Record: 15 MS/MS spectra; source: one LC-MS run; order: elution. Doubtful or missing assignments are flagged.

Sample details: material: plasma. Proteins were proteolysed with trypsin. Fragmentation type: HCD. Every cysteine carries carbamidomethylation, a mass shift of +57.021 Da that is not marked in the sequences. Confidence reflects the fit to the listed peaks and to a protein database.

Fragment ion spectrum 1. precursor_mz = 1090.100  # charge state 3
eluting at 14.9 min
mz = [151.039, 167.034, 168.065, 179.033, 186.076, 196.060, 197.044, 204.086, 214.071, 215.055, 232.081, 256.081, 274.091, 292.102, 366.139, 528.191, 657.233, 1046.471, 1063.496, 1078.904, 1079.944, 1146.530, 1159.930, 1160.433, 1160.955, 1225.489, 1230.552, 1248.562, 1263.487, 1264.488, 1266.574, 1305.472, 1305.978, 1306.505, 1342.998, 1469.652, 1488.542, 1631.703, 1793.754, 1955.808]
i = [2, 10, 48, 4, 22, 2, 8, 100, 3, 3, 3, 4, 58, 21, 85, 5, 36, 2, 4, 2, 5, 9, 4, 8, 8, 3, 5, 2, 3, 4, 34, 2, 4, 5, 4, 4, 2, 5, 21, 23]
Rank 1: unidentified

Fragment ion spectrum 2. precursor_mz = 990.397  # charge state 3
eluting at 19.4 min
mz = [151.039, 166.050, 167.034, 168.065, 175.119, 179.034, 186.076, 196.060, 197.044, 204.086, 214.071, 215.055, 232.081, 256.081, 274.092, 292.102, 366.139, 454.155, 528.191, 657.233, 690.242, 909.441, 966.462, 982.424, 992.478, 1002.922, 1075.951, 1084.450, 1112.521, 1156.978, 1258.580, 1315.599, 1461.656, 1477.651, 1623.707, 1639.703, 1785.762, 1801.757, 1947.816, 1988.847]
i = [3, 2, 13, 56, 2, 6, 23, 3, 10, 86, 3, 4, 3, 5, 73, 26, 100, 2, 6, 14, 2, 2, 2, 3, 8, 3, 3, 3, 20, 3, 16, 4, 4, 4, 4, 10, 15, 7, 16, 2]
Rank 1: unknown

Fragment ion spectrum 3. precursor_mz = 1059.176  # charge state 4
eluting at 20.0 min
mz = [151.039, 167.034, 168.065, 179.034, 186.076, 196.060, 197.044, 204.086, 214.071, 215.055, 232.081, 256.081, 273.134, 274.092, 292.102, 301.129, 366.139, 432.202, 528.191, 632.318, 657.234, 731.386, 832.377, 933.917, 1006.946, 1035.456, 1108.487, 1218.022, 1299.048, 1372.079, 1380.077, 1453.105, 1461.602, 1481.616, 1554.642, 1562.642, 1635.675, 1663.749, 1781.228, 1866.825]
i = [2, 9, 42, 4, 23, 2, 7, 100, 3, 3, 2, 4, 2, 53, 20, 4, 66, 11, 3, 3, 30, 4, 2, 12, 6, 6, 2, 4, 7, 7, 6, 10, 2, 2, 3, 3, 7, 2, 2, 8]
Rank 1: HYTNSSQDVTVPCR carrying about 2570 Da of N-glycan of unsettled composition (90%)
Assignments: 168.065: HexNAc-2H2O; 186.076: HexNAc-H2O; 204.086: HexNAc; 273.134: a(2); 274.092: NeuAc-H2O; 292.102: NeuAc; 301.129: b(2); 366.139: HexHexNAc; 432.202: y(3); 528.191: Hex2HexNAc; 632.318: y(5); 657.234: HexHexNAcNeuAc; 731.386: y(6); 832.377: Y0++; 933.917: Y1++; 1035.456: Y2++; 1663.749: Y0; 1866.825: Y1

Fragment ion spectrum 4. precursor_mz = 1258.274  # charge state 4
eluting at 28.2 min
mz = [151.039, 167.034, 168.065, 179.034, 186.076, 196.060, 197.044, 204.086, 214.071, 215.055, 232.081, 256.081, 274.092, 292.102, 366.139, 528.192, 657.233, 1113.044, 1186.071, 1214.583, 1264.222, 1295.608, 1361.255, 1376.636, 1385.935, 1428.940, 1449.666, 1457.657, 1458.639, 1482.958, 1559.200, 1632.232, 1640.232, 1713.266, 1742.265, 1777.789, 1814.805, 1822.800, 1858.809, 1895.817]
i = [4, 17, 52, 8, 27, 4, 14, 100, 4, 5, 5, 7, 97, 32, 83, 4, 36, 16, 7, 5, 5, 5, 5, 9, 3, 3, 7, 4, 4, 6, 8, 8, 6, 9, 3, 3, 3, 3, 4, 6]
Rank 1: none found

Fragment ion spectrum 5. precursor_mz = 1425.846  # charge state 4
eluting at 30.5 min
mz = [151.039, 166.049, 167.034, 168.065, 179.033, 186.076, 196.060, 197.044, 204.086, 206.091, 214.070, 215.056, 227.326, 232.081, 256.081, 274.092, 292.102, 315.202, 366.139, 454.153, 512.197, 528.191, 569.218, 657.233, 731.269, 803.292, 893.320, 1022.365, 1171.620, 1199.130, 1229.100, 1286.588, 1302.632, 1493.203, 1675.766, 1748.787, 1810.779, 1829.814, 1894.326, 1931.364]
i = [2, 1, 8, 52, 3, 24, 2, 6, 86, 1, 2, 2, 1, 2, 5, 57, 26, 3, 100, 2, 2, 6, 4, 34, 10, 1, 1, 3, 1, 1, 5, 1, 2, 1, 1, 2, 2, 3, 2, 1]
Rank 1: none found

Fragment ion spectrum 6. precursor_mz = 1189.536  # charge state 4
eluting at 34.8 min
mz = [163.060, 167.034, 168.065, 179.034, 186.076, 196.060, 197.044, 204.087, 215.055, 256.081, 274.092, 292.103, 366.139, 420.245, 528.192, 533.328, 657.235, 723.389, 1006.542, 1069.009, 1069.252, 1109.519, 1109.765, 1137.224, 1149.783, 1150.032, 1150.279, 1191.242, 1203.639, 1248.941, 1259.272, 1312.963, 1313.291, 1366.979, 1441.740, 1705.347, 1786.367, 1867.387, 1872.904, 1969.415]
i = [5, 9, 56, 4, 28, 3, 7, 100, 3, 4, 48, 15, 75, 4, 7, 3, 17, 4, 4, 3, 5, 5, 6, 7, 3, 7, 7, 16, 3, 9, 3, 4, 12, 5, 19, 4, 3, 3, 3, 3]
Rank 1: unidentified

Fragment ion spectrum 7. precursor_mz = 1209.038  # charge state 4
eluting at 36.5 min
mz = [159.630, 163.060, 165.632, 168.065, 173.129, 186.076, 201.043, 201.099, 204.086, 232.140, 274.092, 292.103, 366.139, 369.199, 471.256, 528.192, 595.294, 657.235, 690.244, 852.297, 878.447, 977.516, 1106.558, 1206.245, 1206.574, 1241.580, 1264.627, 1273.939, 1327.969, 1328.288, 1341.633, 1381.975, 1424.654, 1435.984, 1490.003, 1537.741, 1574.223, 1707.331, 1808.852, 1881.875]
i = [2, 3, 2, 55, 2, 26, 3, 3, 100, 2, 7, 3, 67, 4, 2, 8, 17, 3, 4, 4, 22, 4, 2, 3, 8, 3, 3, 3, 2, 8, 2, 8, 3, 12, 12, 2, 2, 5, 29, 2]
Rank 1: SLGNVNFTVSAEALESQELCGTEVPSVPEHGR with an N-glycan of about 1420 Da, composition not settled (90%)
Assignments: 168.065: HexNAc-2H2O; 173.129: a(2); 186.076: HexNAc-H2O; 204.086: HexNAc; 232.140: y(2); 366.139: HexHexNAc; 369.199: y(3); 471.256: b(5); 528.192: Hex2HexNAc; 595.294: y(5); 878.447: y(8); 977.516: y(9); 1106.558: y(10); 1206.245: Y1+++; 1206.574: Y1+++ isotope; 1241.580: y(23)++; 1264.627: y(12); 1273.939: Y2+++; 1341.633: y(25)++; 1381.975: Y4+++; 1424.654: y(13); 1435.984: Y5+++; 1537.741: y(14); 1808.852: Y1++; 1881.875: y(17)

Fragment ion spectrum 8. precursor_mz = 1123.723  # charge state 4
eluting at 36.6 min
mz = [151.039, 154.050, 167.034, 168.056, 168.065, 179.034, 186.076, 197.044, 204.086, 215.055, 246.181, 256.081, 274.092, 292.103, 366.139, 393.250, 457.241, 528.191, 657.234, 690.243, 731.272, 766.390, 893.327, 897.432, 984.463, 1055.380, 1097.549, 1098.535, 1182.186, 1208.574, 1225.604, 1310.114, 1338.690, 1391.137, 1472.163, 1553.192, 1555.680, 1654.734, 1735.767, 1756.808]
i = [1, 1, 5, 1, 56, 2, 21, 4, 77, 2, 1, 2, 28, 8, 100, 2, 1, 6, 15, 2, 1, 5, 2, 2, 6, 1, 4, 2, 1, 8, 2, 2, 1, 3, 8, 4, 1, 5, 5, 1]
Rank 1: TLN[Glycan:HexNAc5Hex6NeuAc1]QSSDELQLSMGNAMFVK (90%)
Chemical formula: C180H295N31O96S2
Monoisotopic mass: 4490.8596 Da
Intensity explained: 91%
Order taken from the database: T1-Q4, S5-E8, G14-M17, V19-K20
Assignments: 168.065: HexNAc-2H2O; 186.076: HexNAc-H2O; 204.086: HexNAc; 246.181: y(2); 274.092: NeuAc-H2O; 292.103: NeuAc; 366.139: HexHexNAc; 393.250: y(3); 457.241: b(4); 528.191: Hex2HexNAc; 657.234: HexHexNAcNeuAc; 766.390: y(7); 897.432: y(8); 984.463: y(9); 1097.549: y(10); 1208.574: y(11)-NH3; 1225.604: y(11); 1310.114: Y2++; 1338.690: y(12); 1391.137: Y3++; 1472.163: Y4++; 1553.192: Y5++; 1756.808: y(16)

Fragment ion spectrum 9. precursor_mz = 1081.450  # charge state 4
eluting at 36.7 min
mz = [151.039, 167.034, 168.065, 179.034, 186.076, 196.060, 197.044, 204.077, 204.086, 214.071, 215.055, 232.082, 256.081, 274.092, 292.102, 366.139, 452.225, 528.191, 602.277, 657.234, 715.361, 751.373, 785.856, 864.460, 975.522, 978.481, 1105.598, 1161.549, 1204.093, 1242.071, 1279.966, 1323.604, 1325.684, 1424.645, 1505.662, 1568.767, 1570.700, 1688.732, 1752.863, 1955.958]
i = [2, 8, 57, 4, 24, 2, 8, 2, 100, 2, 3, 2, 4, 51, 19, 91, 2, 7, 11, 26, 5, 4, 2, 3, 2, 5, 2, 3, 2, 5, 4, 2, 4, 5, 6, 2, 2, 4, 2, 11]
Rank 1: YTGN[Glycan:HexNAc5Hex6NeuAc2]ASALFILPDQDK (90%)
Chemical formula: C177H280N26O97
Monoisotopic mass: 4321.7777 Da
Intensity explained: 83%
Order taken from the database: Y1-L8, F9-I10, P12-K16
Assignments: 168.065: HexNAc-2H2O; 186.076: HexNAc-H2O; 204.086: HexNAc; 274.092: NeuAc-H2O; 292.102: NeuAc; 366.139: HexHexNAc; 528.191: Hex2HexNAc; 602.277: y(5); 657.234: HexHexNAcNeuAc; 715.361: y(6); 975.522: y(8); 978.481: Y1++; 1242.071: Y4++; 1752.863: Y0; 1955.958: Y1

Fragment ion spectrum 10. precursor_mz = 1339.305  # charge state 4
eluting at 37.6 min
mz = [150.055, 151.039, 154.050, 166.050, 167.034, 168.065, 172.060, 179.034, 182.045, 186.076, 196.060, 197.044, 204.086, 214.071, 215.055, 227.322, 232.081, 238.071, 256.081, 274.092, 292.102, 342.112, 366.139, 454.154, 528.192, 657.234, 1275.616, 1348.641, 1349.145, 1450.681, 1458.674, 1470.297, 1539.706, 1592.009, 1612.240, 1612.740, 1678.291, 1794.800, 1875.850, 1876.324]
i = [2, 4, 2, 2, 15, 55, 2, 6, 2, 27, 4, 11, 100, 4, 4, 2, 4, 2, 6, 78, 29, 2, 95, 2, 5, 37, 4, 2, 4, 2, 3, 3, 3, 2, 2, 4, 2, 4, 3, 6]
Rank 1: no confident match

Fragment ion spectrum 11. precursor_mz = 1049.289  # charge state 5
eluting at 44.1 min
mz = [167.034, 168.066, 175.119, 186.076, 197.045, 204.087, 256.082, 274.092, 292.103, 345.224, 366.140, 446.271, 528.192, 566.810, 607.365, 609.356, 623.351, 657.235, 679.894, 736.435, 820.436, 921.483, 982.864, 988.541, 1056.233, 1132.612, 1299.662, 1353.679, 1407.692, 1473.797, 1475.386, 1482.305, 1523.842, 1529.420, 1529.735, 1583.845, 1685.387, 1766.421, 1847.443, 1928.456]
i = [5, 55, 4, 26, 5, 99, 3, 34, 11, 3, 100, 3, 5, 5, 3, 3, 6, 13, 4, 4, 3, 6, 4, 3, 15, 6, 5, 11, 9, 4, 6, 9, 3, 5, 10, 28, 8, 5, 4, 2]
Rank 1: LSLHRPALEDLLLGSEAN[Glycan:HexNAc5Hex6NeuAc1]LTCTLTGLR (90%)
Chemical formula: C215H361N43O104S
Monoisotopic mass: 5241.4002 Da
Intensity explained: 87%
Order taken from the database: L1-R5, P6-D10, G14-L19, C21-L23, G25-L26
Assignments: 168.066: HexNAc-2H2O; 175.119: y(1); 186.076: HexNAc-H2O; 204.087: HexNAc; 274.092: NeuAc-H2O; 292.103: NeuAc; 345.224: y(3); 366.140: HexHexNAc; 446.271: y(4); 528.192: Hex2HexNAc; 566.810: b(10)++; 607.365: b(5); 623.351: b(11)++; 657.235: HexHexNAcNeuAc; 679.894: b(12)++; 736.435: b(13)++; 820.436: y(7); 921.483: y(8); 988.541: Y0+++; 1056.233: Y1+++; 1132.612: b(10); 1482.305: Y0++; 1583.845: Y1++; 1685.387: Y2++; 1766.421: Y3++; 1847.443: Y4++; 1928.456: Y5++

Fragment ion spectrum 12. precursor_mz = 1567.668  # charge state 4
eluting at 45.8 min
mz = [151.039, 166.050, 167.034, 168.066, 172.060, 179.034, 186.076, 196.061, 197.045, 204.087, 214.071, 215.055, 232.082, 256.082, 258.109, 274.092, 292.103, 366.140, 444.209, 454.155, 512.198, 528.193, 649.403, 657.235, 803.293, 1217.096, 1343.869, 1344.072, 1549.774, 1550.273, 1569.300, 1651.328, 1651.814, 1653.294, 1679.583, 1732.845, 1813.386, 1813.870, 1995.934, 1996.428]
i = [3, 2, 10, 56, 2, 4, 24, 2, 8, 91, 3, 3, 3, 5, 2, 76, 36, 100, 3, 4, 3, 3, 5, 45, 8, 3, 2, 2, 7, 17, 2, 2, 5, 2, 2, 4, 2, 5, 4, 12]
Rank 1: not identified

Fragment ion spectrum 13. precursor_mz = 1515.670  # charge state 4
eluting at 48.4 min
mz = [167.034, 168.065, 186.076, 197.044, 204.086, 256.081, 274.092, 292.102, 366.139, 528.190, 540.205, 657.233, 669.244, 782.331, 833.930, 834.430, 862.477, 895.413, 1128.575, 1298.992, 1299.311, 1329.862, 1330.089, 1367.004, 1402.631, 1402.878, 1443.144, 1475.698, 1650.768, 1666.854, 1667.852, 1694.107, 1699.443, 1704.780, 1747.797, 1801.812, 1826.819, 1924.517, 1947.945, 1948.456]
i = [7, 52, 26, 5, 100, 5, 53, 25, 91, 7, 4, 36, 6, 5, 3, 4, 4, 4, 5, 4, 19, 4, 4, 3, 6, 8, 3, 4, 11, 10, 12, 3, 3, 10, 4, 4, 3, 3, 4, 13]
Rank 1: no peptide assigned

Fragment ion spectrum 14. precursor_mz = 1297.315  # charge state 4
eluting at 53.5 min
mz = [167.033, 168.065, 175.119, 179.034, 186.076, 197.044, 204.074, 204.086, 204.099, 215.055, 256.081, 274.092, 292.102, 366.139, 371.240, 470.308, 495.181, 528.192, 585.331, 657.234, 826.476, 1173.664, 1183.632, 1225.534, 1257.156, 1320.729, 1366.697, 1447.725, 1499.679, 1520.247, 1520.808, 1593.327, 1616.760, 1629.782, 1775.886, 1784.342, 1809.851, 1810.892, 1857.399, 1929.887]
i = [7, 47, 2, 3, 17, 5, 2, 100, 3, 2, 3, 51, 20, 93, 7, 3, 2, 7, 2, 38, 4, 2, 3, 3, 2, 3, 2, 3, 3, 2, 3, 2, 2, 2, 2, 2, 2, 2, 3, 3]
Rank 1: none found

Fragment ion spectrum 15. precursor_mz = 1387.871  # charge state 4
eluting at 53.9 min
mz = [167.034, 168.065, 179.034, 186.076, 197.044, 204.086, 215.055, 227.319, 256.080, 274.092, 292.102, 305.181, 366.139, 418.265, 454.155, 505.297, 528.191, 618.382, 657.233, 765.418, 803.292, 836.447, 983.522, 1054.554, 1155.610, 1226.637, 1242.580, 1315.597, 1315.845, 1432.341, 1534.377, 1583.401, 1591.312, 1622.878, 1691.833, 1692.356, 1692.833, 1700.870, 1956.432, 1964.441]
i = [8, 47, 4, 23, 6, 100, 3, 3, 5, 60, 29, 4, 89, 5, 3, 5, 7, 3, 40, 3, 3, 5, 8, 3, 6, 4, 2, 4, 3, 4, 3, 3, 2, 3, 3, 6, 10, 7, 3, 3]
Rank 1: QLAHQSN[Glycan:HexNAc4Hex5Fuc1NeuAc2]STNIFFSPVSIATAFAM[Oxidation]LSLGTK (90%)
Chemical formula: C233H371N43O109S
Monoisotopic mass: 5547.4530 Da
Intensity explained: 85%
Order taken from the database: Q1-S14, P15-I18, G28-K30
Assignments: 168.065: HexNAc-2H2O; 186.076: HexNAc-H2O; 204.086: HexNAc; 274.092: NeuAc-H2O; 292.102: NeuAc; 305.181: y(3); 366.139: HexHexNAc; 418.265: y(4); 505.297: y(5); 528.191: Hex2HexNAc; 618.382: y(6); 657.233: HexHexNAcNeuAc; 765.418: y(7); 836.447: y(8); 983.522: y(9); 1054.554: y(10); 1155.610: y(11); 1226.637: y(12); 1622.878: y(16); 1700.870: Y1++; 1964.441: Y4++